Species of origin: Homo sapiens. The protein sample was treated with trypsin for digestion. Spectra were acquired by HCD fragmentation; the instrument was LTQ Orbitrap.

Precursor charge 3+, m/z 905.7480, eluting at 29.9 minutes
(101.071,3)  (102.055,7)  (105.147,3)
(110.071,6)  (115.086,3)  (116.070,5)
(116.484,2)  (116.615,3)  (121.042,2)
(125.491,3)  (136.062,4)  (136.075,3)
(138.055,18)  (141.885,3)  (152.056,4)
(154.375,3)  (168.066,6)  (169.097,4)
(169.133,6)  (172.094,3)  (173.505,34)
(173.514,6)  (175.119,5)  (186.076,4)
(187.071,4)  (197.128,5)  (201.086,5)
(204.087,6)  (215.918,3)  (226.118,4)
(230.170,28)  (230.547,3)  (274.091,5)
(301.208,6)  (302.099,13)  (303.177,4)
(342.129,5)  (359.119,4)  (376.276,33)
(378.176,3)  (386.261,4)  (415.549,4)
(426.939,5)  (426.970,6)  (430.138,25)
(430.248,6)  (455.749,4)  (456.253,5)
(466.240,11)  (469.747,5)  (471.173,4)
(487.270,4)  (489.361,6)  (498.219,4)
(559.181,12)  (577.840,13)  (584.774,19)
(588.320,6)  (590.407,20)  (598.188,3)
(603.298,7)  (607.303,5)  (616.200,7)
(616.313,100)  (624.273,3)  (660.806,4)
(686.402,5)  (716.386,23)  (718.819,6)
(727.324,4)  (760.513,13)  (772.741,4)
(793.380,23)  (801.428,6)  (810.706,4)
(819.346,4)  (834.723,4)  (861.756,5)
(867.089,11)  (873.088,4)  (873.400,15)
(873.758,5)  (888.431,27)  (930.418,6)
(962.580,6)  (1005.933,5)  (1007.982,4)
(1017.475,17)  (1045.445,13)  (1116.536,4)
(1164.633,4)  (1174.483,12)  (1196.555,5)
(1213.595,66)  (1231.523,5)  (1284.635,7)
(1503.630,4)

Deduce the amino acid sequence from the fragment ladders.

Precursor: m/z 905.7480; charge: 3+; neutral mass: 2714.222 Da.

y series, reading in from the C-terminus, initial value water plus a proton (19.018):
y1 175.119: +156.101 = R
y2 303.177: +128.058 = Q
y3 466.240: +163.063 = Y
y4 603.298: +137.058 = H
y5 716.386: +113.088 = L/I
y7 888.431: +172.045 = a gap consistent with D + G
y8 1017.475: +129.044 = E
y9 1116.536: +99.061 = V
y10 1213.595: +97.059 = P
y11 1284.635: +71.040 = A
Interval from the last y ion to the full peptide (MH+): 1430.59 = an unread stretch

The b ladder begins at 1.007 (a proton) and is read from the N-terminus:
b1 301.208: +300.201 = A with the terminal +229.16
b2 430.248: +129.040 = E
b3 487.270: +57.022 = G
b4 616.313: +129.043 = E
b6 873.400: +257.087 = a gap consistent with C(+57.02) + P, or E + Q
b7 930.418: +57.018 = G
b8 1045.445: +115.027 = D
b9 1174.483: +129.038 = E

The complement of y 1284.635 lies 257.12 from b 1174.483: a gap consistent with A + W, or E + Q

Sequence with mass gaps: [TMT6plex]-AEGE<gap 257.087>GDE<gap 257.12>APVE<gap 172.045>LHYQR. Leu and Ile weigh the same, so both are written L.

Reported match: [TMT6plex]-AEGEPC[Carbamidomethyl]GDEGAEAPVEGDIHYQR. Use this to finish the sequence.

The gap of 257.087 is PC[Carbamidomethyl], calculated 257.083.
The gap of 257.12 is GAE, calculated 257.101.
The gap of 172.045 is GD, calculated 172.048.
The peptide's calculated mass is 2714.208 Da.

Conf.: high, 90%
Assignments: imm Q 101.071, imm E 102.055, imm H 110.071, imm Y 136.075, internal-AP 169.097, internal-PV-CO 169.133, y1 175.119, internal-EG 187.071, internal-PV 197.128, internal-AE 201.086, whole tag 230.170, b1 301.208, internal-GDE 302.099, y2 303.177, internal-GDEG 359.119, internal-PC[Carbamidomethyl]GD 430.138, b2 430.248, y3 466.240, b3 487.270, internal-PVEGD 498.219, internal-PC[Carbamidomethyl]GDE 559.181, a4 588.320, y4 603.298, y10^2 607.303, internal-PC[Carbamidomethyl]GDEG 616.200, b4 616.313, y5 716.386, b6 873.400, y7 888.431, b7 930.418, y8 1017.475, b8 1045.445, y9 1116.536, b9 1174.483, y10-NH3 1196.555, y10 1213.595, y11 1284.635